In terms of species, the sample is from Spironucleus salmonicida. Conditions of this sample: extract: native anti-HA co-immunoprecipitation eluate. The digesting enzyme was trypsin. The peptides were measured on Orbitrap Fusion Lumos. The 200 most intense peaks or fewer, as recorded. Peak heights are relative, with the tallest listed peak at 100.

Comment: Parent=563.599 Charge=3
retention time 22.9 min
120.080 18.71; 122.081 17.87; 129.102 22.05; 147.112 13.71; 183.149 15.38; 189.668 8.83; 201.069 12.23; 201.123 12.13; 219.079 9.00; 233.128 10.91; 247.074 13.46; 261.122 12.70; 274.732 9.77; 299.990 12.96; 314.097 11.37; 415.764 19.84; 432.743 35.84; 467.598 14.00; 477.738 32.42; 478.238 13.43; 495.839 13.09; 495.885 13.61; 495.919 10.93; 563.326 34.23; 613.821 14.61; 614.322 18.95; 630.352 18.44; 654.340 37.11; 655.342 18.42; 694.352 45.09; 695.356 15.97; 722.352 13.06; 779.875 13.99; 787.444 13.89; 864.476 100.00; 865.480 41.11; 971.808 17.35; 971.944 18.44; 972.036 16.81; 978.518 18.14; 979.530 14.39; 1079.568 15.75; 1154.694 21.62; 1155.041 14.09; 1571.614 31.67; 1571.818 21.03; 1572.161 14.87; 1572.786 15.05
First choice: MDSEFTNPIYKSEK, 99%
Calculated mass: 1687.7763 Da | Intensity explained: 41% | Cleavages seen: 7 of 13 | Protein match: Long chain fatty acid CoA ligase (SS50377_15731, V6LIK7) | Species: Spironucleus salmonicida | Precursor neutral mass: 1687.775 Da | Stretches of unproven order: M1-D2, S3-E4, P8-I9, Y10-E13
Identified fragments: 120.080 -> imm. F | 129.102 -> y1-H2O | 147.112 -> y1 | 219.079 -> a2 | 247.074 -> b2 | 432.743 -> y7++ | 613.821 -> y10++ | 614.322 -> y10++ isotope | 654.340 -> y5 | 655.342 -> y5 isotope | 864.476 -> y7 | 865.480 -> y7 isotope | 978.518 -> y8 | 979.530 -> y8 isotope | 1079.568 -> y9